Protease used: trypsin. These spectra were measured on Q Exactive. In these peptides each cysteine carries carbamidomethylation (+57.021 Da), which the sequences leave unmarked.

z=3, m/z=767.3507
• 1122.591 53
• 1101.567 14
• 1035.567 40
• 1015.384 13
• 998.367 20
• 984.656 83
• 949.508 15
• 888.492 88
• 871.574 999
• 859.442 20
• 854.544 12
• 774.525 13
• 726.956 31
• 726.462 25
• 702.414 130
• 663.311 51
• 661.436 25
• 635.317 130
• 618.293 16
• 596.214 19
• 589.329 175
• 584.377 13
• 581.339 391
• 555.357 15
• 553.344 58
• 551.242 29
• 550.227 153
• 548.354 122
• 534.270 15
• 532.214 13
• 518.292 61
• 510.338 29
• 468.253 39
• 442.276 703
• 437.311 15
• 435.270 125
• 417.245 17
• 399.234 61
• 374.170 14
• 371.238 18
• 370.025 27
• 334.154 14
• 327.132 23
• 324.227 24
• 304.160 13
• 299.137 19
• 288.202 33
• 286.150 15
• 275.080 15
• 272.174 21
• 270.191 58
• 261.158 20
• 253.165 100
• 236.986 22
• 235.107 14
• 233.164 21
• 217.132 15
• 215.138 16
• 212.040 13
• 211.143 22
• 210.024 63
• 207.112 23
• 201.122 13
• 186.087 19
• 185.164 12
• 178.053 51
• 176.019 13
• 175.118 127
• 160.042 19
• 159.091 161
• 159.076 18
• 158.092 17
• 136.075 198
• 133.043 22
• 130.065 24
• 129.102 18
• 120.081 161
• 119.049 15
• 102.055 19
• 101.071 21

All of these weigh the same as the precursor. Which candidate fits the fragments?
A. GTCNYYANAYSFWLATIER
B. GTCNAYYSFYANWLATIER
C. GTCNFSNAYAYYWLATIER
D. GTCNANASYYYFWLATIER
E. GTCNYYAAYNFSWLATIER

A.

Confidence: 99%
Peak assignments: 102.055 is imm. E; 120.081 is imm. F; 133.043 is imm. C(cam); 136.075 is imm. Y; 158.092 is y1-NH3+; 159.076 is b2+; 159.091 is imm. W; 175.118 is y1+; 286.150 is y2-H2O+; 304.160 is y2+; 399.234 is y3-H2O+; 417.245 is y3+; 518.292 is y4+; 534.270 is internal SFWL; 589.329 is y5+; 596.214 is b5+; 702.414 is y6+; 888.492 is y7+; 998.367 is b9-NH3+; 1015.384 is b9+; 1035.567 is y8+; 1122.591 is y9+